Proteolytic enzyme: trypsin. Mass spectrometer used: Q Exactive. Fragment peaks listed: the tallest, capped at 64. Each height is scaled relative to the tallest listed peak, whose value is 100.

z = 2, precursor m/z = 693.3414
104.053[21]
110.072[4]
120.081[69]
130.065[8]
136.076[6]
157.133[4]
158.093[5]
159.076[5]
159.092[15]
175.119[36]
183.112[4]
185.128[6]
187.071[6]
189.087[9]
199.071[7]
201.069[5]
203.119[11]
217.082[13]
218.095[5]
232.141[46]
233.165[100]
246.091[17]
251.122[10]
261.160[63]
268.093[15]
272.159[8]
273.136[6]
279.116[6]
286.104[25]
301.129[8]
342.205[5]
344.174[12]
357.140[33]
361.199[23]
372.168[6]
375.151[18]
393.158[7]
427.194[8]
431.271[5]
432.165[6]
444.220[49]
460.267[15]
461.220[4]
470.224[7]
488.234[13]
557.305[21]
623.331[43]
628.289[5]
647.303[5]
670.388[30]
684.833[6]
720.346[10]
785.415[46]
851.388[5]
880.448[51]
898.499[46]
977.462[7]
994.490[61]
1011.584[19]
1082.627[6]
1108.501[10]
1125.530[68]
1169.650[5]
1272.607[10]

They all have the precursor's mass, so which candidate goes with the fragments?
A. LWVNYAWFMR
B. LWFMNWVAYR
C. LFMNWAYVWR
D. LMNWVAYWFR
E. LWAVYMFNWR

Answer: C (LFMNWAYVWR). For the b and y ions, the match counts are 2 for A, 4 for B, 9 for C, 2 for D and 3 for E.

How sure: 0.90
Ions assigned:
| m/z | ion |
|---|---|
| 104.053 | imm(M) |
| 120.081 | imm(F) |
| 136.076 | imm(Y) |
| 158.093 | y1-NH3 |
| 159.092 | imm(W) |
| 175.119 | y1 |
| 218.095 | internal MN-CO |
| 233.165 | a2 |
| 246.091 | internal MN |
| 251.122 | internal FM-CO |
| 261.160 | b2 |
| 273.136 | internal NW-CO |
| 279.116 | internal FM |
| 301.129 | internal NW |
| 344.174 | y2-NH3 |
| 361.199 | y2 |
| 372.168 | internal NWA |
| 393.158 | internal FMN |
| 460.267 | y3 |
| 488.234 | b4-H2O |
| 623.331 | y4 |
| 628.289 | y9-NH3 2+ |
| 684.833 | parent-NH3 2+ |
| 880.448 | y6 |
| 977.462 | y7-NH3 |
| 994.490 | y7 |
| 1108.501 | y8-NH3 |
| 1125.530 | y8 |
| 1272.607 | y9 |